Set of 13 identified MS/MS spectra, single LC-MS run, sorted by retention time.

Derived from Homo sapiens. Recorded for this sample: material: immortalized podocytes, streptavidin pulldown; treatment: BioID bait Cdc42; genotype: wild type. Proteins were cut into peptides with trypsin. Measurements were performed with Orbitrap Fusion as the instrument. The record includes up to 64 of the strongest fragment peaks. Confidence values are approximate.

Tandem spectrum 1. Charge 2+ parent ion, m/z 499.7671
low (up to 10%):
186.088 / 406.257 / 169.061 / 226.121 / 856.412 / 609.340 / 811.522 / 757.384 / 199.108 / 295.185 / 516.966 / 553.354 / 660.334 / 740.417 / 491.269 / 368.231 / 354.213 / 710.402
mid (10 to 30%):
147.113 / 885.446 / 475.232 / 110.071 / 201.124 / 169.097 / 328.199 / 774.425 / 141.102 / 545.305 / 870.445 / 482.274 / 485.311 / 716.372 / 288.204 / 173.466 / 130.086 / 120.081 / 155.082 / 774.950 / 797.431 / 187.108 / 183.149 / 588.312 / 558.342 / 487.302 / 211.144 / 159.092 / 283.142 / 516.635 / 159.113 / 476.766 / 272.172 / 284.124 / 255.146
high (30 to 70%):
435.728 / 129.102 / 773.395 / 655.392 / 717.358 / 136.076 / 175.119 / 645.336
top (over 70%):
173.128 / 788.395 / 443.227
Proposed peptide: LPAGDLQER
Estimated probability: 0.99
Competing matches: none in contention
Calculated mass: 997.5193 Da; Explained intensity: 24%
Annotation:
* 788.395 = y7
* 443.227 = y8^2+
* 717.358 = y6
* 175.119 = y1
* 885.446 = y8
* 545.305 = y4
* 183.149 = a2
* 211.144 = b2
* 226.121 = int. PAG
* 660.334 = y5

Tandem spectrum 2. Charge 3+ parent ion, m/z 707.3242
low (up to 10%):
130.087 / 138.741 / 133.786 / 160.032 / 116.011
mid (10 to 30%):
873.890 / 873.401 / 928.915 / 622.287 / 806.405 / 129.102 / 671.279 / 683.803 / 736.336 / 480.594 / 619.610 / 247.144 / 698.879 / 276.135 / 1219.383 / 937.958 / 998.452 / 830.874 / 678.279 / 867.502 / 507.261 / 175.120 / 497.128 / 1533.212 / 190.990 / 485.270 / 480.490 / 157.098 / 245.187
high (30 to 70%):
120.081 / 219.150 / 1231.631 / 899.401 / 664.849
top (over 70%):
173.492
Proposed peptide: VFQSSTSQEQVYNDC(cm)AKK
Estimated probability: 0.90
Competing matches: none in contention
Calculated mass: 2118.9528 Da; Explained intensity: 39%
Annotation:
* 120.081 = imm. F
* 219.150 = a2
* 899.401 = y7
* 873.401 = y15^2+
* 928.915 = y16-NH3^2+
* 622.287 = y5
* 129.102 = y1-H2O
* 683.803 = y11-NH3^2+
* 736.336 = y6
* 247.144 = b2
* 998.452 = y8
* 507.261 = y4
* 130.087 = y1-NH3

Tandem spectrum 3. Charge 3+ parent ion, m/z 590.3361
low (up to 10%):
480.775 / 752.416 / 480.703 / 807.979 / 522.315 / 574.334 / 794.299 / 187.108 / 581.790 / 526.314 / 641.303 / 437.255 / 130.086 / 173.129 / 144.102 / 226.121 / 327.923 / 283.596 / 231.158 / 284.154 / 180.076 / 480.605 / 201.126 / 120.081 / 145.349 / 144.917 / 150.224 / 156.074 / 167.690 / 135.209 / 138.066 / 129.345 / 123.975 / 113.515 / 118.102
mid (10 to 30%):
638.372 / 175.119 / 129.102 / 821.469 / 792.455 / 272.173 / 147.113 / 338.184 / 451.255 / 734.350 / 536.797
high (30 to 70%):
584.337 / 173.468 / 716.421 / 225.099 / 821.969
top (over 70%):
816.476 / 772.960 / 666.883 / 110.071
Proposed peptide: HSLVGPQQLGGRPAPVR
Estimated probability: 0.90
Competing matches: none in contention
Calculated mass: 1767.9856 Da; Explained intensity: 61%
Annotation:
* 816.476 = y16^2+
* 772.960 = y15^2+
* 666.883 = y13^2+
* 110.071 = imm. H
* 584.337 = p-H2O^3+
* 716.421 = y14^2+
* 225.099 = b2
* 638.372 = y12^2+
* 175.119 = y1
* 792.455 = y8-NH3
* 338.184 = b3
* 480.775 = b9^2+
* 437.255 = b4
* 173.129 = int. SL-CO
* 226.121 = int. PQ
* 201.126 = int. SL

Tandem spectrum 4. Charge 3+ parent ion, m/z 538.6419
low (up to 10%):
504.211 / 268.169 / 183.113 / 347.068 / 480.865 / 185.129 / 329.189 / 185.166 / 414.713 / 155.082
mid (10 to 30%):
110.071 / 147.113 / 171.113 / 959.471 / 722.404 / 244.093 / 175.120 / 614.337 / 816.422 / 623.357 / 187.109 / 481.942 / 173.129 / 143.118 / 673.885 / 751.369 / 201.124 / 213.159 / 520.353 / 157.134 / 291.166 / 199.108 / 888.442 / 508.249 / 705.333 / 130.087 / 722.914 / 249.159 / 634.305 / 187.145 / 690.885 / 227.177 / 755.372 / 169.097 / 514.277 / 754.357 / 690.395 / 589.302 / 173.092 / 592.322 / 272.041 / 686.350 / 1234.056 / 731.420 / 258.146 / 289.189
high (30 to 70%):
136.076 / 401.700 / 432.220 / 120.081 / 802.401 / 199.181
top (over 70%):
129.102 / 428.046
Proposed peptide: VAPTSAEKVDLVLSGK
Estimated probability: 0.90
Competing matches: none in contention
Calculated mass: 1612.9036 Da; Explained intensity: 26%
Annotation:
* 129.102 = y1-H2O
* 147.113 = y1
* 171.113 = b2
* 722.404 = y14^2+
* 623.357 = y12^2+
* 187.109 = y2-NH3
* 481.942 = y14^3+
* 143.118 = a2
* 673.885 = y13^2+
* 291.166 = y3
* 130.087 = y1-NH3
* 731.420 = y7
* 268.169 = b3

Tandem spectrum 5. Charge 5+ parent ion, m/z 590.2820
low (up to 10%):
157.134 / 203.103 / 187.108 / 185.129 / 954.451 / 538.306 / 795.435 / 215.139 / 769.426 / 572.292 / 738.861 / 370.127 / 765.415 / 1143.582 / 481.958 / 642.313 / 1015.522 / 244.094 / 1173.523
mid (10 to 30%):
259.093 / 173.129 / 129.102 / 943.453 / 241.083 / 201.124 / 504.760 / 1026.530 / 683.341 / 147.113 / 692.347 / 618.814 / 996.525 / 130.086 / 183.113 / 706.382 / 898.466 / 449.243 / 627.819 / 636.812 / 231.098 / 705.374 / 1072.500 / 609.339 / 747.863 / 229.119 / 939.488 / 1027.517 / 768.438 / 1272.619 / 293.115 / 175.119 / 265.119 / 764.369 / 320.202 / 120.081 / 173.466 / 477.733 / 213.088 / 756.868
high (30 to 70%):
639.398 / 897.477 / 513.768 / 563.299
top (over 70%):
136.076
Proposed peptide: VTEGTIREEQEYEEEVEEEPRPAAK
Estimated probability: 0.99
Competing matches: none in contention
Calculated mass: 2946.3731 Da; Explained intensity: 70%
Annotation:
* 136.076 = imm. Y
* 639.398 = y6
* 897.477 = y8
* 513.768 = y9^2+
* 563.299 = y10^2+
* 259.093 = int. EE
* 173.129 = a2
* 129.102 = y1-H2O
* 241.083 = int. EE-H2O
* 201.124 = b2
* 504.760 = y9-H2O^2+
* 1026.530 = y9
* 683.341 = y12-H2O^2+
* 147.113 = y1
* 692.347 = y12^2+
* 618.814 = y11-H2O^2+
* 130.086 = y1-NH3
* 183.113 = b2-H2O
* 449.243 = y8^2+
* 627.819 = y11^2+
* 636.812 = b11^2+
* 231.098 = int. TE
* 747.863 = y13-H2O^2+
* 229.119 = int. EV
* 768.438 = y7
* 1272.619 = b11
* 293.115 = int. EY
* 265.119 = int. EY-CO
* 320.202 = y6^2+
* 213.088 = int. TE-H2O
* 756.868 = y13^2+
* 203.103 = int. TE-CO
* 215.139 = int. TI
* 572.292 = b10^2+
* 1143.582 = b10
* 1015.522 = b9

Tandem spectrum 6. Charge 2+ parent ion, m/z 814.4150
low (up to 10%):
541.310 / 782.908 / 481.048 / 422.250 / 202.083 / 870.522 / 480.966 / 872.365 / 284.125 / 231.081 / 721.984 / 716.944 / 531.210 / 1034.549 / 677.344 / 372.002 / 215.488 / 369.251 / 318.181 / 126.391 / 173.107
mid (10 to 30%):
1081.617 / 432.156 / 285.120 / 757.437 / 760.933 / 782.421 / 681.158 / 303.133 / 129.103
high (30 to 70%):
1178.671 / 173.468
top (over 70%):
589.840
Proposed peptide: SNTM(ox)PPNLGNAGLLGR
Estimated probability: 0.90
Competing matches: none in contention
Calculated mass: 1626.8148 Da; Explained intensity: 62%
Annotation:
* 589.840 = y12^2+
* 1178.671 = y12
* 1081.617 = y11
* 432.156 = b4-H2O
* 285.120 = b3-H2O
* 757.437 = y8
* 782.421 = p-CH4SO^2+
* 303.133 = b3
* 541.310 = y11^2+
* 202.083 = b2
* 870.522 = y9

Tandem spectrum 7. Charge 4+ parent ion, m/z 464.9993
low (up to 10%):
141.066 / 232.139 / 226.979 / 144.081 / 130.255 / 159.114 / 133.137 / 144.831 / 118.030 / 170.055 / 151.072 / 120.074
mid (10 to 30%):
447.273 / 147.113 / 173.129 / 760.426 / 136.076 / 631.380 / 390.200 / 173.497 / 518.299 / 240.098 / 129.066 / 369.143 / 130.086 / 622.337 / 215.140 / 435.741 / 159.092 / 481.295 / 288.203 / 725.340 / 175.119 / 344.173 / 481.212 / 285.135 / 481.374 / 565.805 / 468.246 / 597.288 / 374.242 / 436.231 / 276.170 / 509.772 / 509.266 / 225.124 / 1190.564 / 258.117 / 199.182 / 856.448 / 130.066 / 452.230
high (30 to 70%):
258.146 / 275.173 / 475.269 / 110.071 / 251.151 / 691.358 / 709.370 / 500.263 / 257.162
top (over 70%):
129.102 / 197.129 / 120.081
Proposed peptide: ELLHFSIEQEIKDQK
Estimated probability: 0.99
Competing matches: none in contention
Calculated mass: 1855.9680 Da; Explained intensity: 56%
Annotation:
* 129.102 = y1-H2O
* 120.081 = imm. F
* 258.146 = y2-NH3
* 275.173 = y2
* 475.269 = b4-H2O
* 110.071 = imm. H
* 251.151 = int. LH
* 709.370 = b6-H2O
* 500.263 = y8-H2O^2+
* 257.162 = y2-H2O
* 147.113 = y1
* 760.426 = y6
* 631.380 = y5
* 390.200 = y3
* 518.299 = y4
* 130.086 = y1-NH3
* 622.337 = b5-H2O
* 215.140 = a2
* 435.741 = y7-H2O^2+
* 285.135 = int. HF
* 565.805 = y9^2+
* 436.231 = y7-NH3^2+
* 509.772 = y8^2+ isotope
* 509.266 = y8^2+
* 225.124 = b2-H2O

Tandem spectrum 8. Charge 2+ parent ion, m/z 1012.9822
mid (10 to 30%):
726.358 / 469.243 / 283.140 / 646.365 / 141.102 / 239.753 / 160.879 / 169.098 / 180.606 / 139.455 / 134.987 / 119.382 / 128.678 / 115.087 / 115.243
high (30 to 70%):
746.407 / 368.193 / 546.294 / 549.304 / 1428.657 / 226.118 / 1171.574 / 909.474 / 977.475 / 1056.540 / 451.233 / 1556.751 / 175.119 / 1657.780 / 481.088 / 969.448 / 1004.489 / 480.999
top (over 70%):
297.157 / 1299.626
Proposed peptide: APQATQEQDFYTVELER
Estimated probability: 0.99
Competing matches: none in contention
Calculated mass: 2023.9487 Da; Explained intensity: 65%
Annotation:
* 297.157 = b3
* 1299.626 = y10
* 746.407 = y6
* 368.193 = b4
* 546.294 = y4
* 1428.657 = y11
* 226.118 = int. PQ
* 1171.574 = y9
* 909.474 = y7
* 977.475 = y16^2+
* 1056.540 = y8
* 451.233 = b5-H2O
* 175.119 = y1
* 1657.780 = y13
* 469.243 = b5
* 141.102 = a2
* 169.098 = b2

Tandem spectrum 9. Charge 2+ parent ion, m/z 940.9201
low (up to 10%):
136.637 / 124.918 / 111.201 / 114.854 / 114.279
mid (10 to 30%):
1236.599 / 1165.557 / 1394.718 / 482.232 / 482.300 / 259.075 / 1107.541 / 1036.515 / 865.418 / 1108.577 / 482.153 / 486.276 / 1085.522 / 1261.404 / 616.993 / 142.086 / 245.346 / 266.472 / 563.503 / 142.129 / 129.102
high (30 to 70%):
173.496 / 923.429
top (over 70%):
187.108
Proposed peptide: TGEPC(cm)VAELTEENFQR
Estimated probability: 0.90
Competing matches: none in contention
Calculated mass: 1879.8258 Da; Explained intensity: 19%
Annotation:
* 923.429 = y7
* 1236.599 = y10
* 1165.557 = y9
* 1036.515 = y8

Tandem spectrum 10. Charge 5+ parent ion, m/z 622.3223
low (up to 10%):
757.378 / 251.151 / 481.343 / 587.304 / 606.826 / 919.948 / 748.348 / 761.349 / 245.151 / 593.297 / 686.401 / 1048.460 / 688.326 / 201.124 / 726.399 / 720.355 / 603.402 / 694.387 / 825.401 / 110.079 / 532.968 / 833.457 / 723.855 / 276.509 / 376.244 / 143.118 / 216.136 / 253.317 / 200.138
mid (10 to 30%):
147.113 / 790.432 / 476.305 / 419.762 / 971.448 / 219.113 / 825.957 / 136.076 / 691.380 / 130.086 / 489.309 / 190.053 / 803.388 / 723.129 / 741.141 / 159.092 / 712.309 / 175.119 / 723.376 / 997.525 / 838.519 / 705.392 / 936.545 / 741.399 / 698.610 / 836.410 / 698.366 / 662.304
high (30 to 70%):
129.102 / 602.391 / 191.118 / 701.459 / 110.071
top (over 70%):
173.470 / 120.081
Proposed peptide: FAVNHDEKLDLNDSKWEDIHVITGALK
Estimated probability: 0.90
Competing matches: none in contention
Calculated mass: 3106.5724 Da; Explained intensity: 47%
Annotation:
* 120.081 = imm. F
* 129.102 = y1-H2O
* 602.391 = y6
* 191.118 = a2
* 701.459 = y7
* 110.071 = imm. H
* 147.113 = y1
* 790.432 = y14-NH3^2+
* 476.305 = y9^2+
* 419.762 = y8^2+
* 219.113 = b2
* 691.380 = y12^2+
* 130.086 = y1-NH3
* 489.309 = y5
* 159.092 = imm. W
* 838.519 = y8
* 251.151 = int. IH
* 532.968 = y14^3+
* 216.136 = int. SK

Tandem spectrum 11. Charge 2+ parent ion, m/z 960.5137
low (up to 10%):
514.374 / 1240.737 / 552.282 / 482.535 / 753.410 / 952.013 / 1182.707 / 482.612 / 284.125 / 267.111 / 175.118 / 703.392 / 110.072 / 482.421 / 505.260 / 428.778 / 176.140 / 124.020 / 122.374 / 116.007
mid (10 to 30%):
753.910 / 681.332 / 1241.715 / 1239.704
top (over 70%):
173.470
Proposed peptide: (ac)-ATSLHEGPTNQLDLLIR
Estimated probability: 0.90
Competing matches: none in contention
Calculated mass: 1919.0112 Da; Explained intensity: 34%
Annotation:
* 753.910 = y13^2+ isotope
* 681.332 = b6
* 1239.704 = y11
* 514.374 = y4
* 552.282 = b5
* 753.410 = y13^2+
* 952.013 = p-NH3^2+
* 1182.707 = y10
* 284.125 = b3-H2O
* 175.118 = y1
* 110.072 = imm. H

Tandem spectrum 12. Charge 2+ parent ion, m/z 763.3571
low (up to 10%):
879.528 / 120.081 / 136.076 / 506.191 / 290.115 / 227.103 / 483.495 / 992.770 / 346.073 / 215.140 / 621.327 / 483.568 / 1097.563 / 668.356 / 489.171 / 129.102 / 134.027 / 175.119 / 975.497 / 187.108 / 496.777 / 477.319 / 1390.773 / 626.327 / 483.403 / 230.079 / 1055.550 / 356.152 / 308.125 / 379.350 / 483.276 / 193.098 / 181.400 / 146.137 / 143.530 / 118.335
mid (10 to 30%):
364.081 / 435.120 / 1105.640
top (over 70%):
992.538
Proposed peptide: C(cm)SDAVPGGLFGFAAR
Estimated probability: 0.90
Competing matches: none in contention
Calculated mass: 1524.7031 Da; Explained intensity: 55%
Annotation:
* 992.538 = y10
* 364.081 = b3
* 435.120 = b4
* 120.081 = imm. F
* 346.073 = b3-H2O
* 668.356 = y6
* 134.027 = a1
* 175.119 = y1
* 975.497 = y10-NH3
* 496.777 = y10^2+

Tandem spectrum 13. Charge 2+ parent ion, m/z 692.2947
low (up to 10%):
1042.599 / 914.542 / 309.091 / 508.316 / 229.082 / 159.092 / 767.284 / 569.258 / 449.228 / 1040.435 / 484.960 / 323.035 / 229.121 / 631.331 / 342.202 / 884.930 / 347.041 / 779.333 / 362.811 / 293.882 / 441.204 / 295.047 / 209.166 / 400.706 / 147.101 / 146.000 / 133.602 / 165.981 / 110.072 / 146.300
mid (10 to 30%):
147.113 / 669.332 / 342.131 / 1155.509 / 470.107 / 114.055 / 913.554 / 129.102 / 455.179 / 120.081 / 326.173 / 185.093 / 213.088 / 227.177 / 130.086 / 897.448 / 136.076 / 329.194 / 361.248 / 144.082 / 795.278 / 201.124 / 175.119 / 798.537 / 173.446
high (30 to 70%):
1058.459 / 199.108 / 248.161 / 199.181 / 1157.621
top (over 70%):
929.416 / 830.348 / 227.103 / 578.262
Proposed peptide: (ac)-ADPEVC(cm)C(cm)FITK
Estimated probability: 0.99
Competing matches: none in contention
Calculated mass: 1382.5734 Da; Explained intensity: 70%
Annotation:
* 929.416 = y7
* 830.348 = y6
* 227.103 = int. PE
* 578.262 = y9^2+
* 1058.459 = y8
* 199.108 = int. PE-CO
* 248.161 = y2
* 147.113 = y1
* 669.332 = y5
* 342.131 = int. DPE
* 1155.509 = y9
* 470.107 = int. C(cm)C(cm)F
* 114.055 = b1
* 129.102 = y1-H2O
* 455.179 = b4
* 120.081 = imm. F
* 326.173 = int. PEV
* 185.093 = int. DP-CO
* 213.088 = int. DP
* 130.086 = y1-NH3
* 361.248 = y3
* 795.278 = int. PEVC(cm)C(cm)F
* 201.124 = int. EV-CO
* 309.091 = int. C(cm)F
* 508.316 = y4
* 229.082 = b2
* 569.258 = y9-H2O^2+
* 1040.435 = y8-H2O
* 229.121 = int. EV